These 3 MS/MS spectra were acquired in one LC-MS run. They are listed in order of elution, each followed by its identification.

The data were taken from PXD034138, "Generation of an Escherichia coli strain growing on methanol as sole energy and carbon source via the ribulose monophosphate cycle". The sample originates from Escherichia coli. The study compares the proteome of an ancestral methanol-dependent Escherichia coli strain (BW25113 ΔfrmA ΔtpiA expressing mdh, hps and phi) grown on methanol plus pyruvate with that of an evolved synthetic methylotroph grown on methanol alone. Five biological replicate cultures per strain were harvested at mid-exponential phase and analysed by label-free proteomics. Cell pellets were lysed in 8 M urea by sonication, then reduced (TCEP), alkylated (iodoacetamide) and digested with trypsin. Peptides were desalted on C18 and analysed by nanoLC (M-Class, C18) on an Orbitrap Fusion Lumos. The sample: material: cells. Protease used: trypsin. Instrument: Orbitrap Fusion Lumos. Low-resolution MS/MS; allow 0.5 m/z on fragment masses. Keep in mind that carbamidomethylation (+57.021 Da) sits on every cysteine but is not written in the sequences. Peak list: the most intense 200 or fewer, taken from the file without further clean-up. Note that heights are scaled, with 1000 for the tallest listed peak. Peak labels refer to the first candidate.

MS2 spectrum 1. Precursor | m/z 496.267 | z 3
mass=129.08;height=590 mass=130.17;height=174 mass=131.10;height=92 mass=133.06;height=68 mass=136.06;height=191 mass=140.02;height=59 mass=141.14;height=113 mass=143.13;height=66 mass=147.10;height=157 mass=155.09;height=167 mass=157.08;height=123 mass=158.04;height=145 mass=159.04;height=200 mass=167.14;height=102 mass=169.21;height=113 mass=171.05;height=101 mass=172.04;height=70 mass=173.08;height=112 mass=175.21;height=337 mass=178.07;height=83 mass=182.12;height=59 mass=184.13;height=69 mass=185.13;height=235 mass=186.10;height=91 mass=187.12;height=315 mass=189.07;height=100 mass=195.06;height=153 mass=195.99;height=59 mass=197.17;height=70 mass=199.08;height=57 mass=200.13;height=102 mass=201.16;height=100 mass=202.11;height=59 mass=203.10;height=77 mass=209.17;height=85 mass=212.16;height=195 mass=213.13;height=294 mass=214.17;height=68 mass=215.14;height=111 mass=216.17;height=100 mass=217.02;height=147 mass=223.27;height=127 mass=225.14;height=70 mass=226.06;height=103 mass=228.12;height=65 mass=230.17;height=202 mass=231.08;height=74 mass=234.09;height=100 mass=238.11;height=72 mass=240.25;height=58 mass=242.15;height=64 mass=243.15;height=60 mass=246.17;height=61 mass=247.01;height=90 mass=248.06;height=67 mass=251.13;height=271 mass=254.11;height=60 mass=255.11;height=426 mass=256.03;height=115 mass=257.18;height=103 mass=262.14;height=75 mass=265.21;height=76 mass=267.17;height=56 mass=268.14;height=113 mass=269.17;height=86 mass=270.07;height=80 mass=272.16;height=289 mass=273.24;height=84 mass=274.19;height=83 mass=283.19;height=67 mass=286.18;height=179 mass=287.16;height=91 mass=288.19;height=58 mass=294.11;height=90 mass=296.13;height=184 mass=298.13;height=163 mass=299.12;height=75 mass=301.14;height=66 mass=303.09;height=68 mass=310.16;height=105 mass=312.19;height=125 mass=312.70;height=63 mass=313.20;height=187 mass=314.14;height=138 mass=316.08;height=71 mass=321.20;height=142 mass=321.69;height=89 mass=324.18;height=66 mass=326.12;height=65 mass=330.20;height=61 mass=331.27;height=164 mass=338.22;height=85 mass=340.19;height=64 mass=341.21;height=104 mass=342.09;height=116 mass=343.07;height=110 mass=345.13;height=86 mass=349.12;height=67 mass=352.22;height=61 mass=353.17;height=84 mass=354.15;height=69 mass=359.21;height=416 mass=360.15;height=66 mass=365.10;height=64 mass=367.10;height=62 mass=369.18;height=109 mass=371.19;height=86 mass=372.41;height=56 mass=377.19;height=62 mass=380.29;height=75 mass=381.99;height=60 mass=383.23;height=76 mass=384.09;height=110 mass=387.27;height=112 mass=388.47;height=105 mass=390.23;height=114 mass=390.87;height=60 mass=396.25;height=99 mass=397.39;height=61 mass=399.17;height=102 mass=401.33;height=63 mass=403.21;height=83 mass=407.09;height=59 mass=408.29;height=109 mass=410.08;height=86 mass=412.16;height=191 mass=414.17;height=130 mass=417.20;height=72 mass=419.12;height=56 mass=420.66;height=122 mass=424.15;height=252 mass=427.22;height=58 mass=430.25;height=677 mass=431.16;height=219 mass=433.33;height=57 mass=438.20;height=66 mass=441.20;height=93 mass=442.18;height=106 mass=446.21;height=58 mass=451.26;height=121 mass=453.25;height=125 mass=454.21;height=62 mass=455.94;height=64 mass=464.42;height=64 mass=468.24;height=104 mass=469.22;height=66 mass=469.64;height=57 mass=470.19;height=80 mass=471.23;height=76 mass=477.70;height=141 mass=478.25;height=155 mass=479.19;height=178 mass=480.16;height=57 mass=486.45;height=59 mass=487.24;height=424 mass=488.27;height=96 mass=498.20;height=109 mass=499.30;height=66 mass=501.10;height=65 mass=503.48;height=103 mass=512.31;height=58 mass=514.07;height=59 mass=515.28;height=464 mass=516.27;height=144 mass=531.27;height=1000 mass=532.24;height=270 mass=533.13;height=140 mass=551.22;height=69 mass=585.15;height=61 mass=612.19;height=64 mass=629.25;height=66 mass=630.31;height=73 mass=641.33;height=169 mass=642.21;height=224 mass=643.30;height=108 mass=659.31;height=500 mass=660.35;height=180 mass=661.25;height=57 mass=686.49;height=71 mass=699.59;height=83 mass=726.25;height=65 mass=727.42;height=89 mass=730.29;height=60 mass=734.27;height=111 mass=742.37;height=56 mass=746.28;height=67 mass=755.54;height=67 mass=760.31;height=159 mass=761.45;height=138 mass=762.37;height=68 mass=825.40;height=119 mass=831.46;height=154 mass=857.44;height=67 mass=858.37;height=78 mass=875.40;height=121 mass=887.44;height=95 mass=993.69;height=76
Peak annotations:
175.21  y(1)
212.16  b(2)-H2O
213.13  b(2)-NH3
230.17  b(2)
255.11  y(2)-NH3
272.16  y(2)
313.20  b(3)-H2O
331.27  b(3)
341.21  y(3)-H2O
359.21  y(3)
360.15  y(3) M+1
430.25  y(4)
431.16  y(4) M+1
487.24  y(9)^2
515.28  b(5)
516.27  b(5) M+1
531.27  y(5)
532.24  y(5) M+1
641.33  y(6)-H2O
659.31  y(6)
660.35  y(6) M+1
727.42  b(7)
760.31  y(7)
875.40  y(8)
Best hit: KTTLAPN(+0.98)TQTASPR (confidence 90%) / KTTLAPNTQ(+0.98)TASPR (confidence 5%)
Backbone bonds with an ion: 11 of 13
Neutral mass: 1485.779 Da

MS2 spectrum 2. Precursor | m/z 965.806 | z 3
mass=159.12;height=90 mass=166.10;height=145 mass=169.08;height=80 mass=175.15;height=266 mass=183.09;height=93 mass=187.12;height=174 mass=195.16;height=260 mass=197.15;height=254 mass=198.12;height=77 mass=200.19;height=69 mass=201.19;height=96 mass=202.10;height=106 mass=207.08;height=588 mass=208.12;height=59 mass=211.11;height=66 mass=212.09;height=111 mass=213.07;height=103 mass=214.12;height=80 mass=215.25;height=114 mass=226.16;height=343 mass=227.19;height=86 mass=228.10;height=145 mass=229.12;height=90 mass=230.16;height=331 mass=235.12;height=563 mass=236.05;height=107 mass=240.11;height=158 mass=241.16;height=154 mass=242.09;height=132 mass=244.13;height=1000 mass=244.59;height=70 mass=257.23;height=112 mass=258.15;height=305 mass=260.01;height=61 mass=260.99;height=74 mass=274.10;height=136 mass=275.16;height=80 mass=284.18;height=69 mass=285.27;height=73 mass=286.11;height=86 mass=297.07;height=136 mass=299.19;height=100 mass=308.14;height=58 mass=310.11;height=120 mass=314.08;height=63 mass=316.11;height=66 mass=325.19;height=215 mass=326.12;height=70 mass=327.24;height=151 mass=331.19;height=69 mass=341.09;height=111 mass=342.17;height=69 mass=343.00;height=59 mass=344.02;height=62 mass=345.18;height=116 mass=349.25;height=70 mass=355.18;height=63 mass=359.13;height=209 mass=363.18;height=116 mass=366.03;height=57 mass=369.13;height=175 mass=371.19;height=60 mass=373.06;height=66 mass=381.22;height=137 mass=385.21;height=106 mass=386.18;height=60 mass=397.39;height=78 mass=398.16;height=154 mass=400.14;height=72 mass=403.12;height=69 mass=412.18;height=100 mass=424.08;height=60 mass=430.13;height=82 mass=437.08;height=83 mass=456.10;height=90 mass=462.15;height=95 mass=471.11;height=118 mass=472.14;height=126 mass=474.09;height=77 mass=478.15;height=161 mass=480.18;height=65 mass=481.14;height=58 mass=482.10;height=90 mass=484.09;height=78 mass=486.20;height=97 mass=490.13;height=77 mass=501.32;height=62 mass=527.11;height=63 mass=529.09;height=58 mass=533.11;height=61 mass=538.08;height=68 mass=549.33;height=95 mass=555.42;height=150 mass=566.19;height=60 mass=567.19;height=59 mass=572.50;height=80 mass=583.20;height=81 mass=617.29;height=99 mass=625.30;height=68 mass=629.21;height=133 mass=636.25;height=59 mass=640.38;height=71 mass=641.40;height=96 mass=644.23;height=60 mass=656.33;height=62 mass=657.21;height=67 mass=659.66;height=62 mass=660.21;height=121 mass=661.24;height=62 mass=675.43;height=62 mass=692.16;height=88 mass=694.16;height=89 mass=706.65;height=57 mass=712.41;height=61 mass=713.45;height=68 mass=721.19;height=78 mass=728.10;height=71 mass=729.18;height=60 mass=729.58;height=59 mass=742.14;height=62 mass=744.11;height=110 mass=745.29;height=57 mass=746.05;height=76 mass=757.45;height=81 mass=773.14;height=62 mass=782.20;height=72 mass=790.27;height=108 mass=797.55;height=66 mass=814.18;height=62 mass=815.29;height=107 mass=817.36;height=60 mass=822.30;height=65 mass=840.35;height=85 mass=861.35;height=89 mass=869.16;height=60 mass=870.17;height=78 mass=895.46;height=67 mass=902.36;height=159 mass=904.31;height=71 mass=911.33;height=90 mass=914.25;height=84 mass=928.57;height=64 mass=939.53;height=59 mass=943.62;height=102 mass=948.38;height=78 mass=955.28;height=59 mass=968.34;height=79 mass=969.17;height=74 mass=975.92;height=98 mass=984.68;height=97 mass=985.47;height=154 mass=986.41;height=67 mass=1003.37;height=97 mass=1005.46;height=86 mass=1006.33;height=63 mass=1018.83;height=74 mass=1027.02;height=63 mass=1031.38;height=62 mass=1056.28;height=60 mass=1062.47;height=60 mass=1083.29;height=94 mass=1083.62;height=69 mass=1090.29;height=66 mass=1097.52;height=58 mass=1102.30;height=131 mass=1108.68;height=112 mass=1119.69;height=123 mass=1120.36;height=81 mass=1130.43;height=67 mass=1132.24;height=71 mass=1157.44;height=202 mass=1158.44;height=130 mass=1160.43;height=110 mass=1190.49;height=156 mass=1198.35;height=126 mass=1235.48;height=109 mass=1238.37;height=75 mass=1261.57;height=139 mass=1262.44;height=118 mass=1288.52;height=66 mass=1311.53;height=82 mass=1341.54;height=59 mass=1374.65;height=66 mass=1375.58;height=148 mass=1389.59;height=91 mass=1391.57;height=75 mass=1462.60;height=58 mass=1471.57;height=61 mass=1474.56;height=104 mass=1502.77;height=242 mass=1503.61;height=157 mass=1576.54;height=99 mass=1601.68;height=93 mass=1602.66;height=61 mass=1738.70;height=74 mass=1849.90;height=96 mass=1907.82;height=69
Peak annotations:
187.12  a(2)
197.15  b(2)-H2O
215.25  b(2)
226.16  y(2)-H2O
244.13  y(2)
325.19  b(3)-H2O
363.18  y(3)-H2O
381.22  y(3)
472.14  b(4)
478.15  y(4)
583.20  b(5)-NH3
641.40  y(5)
713.45  b(6)
815.29  y(7)
928.57  y(8)
984.68  b(17)^2
985.47  y(9)
986.41  y(9) M+1
1157.44  y(11)
1158.44  y(11) M+1
1375.58  b(24)^2 or y(13)-H2O
1502.77  b(12)
1503.61  b(12) M+1
1601.68  b(13)
1602.66  b(13) M+1
1738.70  b(14)
Best hit: LTQEQLDNFRQEVHGN(+0.98)GLSSYPHPK (confidence 98%)
Backbone bonds with an ion: 13 of 24
Taxon: Escherichia coli
Neutral mass: 2894.396 Da

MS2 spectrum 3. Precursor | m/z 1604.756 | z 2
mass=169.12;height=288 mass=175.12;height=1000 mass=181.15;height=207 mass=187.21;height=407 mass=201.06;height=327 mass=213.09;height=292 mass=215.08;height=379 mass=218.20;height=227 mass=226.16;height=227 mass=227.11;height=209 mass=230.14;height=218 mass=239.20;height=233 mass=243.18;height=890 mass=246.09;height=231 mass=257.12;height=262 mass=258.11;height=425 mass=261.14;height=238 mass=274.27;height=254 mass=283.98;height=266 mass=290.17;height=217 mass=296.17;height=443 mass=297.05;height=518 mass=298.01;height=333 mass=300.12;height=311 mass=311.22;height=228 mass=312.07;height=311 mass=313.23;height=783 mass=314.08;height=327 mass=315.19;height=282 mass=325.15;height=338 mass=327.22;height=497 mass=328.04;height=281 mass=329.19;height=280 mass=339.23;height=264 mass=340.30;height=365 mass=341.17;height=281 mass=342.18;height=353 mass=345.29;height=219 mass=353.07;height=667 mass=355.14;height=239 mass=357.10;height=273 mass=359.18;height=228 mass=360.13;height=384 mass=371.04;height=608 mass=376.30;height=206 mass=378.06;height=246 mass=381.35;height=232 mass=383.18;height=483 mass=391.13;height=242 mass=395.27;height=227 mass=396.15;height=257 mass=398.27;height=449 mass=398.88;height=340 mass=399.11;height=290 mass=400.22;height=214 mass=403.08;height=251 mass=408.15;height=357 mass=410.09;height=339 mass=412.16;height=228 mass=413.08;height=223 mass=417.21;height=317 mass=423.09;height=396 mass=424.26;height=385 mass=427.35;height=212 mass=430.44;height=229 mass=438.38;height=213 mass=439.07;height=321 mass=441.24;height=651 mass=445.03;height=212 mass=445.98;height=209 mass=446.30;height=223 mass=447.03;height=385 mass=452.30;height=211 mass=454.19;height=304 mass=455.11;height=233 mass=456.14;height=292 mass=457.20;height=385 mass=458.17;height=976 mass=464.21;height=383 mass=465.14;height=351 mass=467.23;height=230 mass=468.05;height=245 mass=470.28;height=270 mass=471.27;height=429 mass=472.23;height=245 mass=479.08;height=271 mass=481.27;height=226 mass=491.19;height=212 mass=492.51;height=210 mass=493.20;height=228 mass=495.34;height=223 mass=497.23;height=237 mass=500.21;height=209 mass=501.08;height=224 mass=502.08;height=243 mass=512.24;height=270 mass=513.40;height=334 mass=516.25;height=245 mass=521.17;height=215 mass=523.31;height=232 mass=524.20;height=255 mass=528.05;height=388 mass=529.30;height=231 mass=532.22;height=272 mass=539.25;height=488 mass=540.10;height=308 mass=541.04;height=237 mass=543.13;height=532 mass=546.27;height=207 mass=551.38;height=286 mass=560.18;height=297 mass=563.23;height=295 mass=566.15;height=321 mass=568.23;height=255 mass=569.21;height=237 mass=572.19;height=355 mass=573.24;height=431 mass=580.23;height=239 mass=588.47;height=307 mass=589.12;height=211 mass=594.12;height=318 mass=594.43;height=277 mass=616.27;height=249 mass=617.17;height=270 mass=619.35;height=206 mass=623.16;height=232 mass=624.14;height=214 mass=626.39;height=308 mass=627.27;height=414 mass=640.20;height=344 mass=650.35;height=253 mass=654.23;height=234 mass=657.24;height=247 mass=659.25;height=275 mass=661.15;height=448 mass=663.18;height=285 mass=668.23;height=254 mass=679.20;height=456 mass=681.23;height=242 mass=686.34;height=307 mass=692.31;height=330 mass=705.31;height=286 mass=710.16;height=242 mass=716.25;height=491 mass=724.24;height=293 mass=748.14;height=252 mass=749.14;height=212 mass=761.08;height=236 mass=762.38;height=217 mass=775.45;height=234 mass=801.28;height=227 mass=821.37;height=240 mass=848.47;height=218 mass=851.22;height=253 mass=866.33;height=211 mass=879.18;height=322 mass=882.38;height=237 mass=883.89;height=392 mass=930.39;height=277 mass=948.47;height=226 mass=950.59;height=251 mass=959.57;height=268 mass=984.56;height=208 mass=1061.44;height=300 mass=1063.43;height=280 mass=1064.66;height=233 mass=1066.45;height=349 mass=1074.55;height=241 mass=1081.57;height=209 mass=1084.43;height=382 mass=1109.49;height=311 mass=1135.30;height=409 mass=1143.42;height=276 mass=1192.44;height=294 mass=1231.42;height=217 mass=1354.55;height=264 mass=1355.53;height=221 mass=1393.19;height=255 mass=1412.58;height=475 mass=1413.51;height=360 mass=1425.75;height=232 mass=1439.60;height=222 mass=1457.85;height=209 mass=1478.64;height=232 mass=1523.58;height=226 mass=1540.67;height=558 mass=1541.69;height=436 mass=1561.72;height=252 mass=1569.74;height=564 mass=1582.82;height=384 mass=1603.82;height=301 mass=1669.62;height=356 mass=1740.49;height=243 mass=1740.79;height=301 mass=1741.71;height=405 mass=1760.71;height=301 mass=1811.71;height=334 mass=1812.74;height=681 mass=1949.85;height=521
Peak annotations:
175.12  y(1)
215.08  a(2)
243.18  b(2)
290.17  y(2)
371.04  b(4)
452.30  b(5)-H2O
458.17  y(4)
470.28  b(5)
539.25  b(6)-H2O
668.23  b(7)-H2O
686.34  b(7)
692.31  y(6)
821.37  y(7)
1063.43  y(9)
1192.44  y(10)
1355.53  y(11)
1412.58  y(12)
1413.51  y(12) M+1
1540.67  y(13)
1541.69  y(13) M+1
1669.62  y(14)
1740.79  y(15)
1741.71  y(15) M+1
1811.71  y(16)
Best hit: ELAGVSEVSFTEFAAEKGYELEESFPADR with an M+1 precursor (confidence 99%)
Backbone bonds with an ion: 17 of 28
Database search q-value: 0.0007
Taxon: Escherichia coli
Neutral mass: 3207.497 Da (M+1 peak)